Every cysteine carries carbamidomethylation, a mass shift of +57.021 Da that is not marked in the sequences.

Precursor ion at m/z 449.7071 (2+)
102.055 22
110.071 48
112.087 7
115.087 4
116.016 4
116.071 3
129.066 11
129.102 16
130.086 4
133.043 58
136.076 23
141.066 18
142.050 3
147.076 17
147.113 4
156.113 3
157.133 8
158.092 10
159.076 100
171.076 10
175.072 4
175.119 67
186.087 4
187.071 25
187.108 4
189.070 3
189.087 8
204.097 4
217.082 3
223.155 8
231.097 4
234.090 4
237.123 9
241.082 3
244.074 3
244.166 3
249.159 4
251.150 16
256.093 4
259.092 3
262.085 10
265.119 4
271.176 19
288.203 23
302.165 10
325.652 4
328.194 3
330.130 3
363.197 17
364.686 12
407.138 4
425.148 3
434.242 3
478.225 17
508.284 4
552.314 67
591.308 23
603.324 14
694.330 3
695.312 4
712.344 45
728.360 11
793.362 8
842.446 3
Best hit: DACTYLR
Certainty: 95%
Mods: only the fixed ones
Formula: C37H59N11O13S
Calculated mass: 897.4015 Da
Error: -2.0 ppm
Intensity explained: 57%
Bonds covered: 4 of 6
Protein match: Clustered mitochondria protein homolog (clu1, Q7RY84)
Protein's organism: Neurospora crassa
Neutral mass: 897.400 Da
Stretches of unproven order: D1-A2, T4-Y5
Peak annotations:
102.055 22 ?
110.071 48 ?
112.087 7 imm(R-NH3)
115.087 4 ?
116.016 4 ?
116.071 3 ?
129.066 11 ?
129.102 16 ?
130.086 4 ?
133.043 58 imm(C(cam))
136.076 23 imm(Y)
141.066 18 ?
142.050 3 ?
147.076 17 ?
147.113 4 ?
156.113 3 ?
157.133 8 ?
158.092 10 y1-NH3
159.076 100 a2
171.076 10 ?
175.072 4 ?
175.119 67 y1
186.087 4 ?
187.071 25 b2
187.108 4 ?
189.070 3 ?
189.087 8 ?
204.097 4 ?
217.082 3 ?
223.155 8 ?
231.097 4 ?
234.090 4 int(CT-CO)
237.123 9 int(TY-CO)
241.082 3 ?
244.074 3 int(CT-H2O)
244.166 3 ?
249.159 4 ?
251.150 16 ?
256.093 4 ?
259.092 3 ?
262.085 10 int(CT)
265.119 4 int(TY)
271.176 19 y2-NH3
288.203 23 y2
302.165 10 ?
325.652 4 ?
328.194 3 ?
330.130 3 ?
363.197 17 ?
364.686 12 ?
407.138 4 int(CTY-H2O)
425.148 3 int(CTY)
434.242 3 y3-NH3
478.225 17 ?
508.284 4 ?
552.314 67 y4
591.308 23 ?
603.324 14 ?
694.330 3 y5-H2O
695.312 4 y5-NH3
712.344 45 y5
728.360 11 ?
793.362 8 ?
842.446 3 ?

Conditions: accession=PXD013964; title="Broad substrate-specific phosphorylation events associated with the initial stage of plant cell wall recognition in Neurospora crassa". The analysed material came from Neurospora crassa. The proteins underwent trypsin digestion. Source instrument: Q Exactive.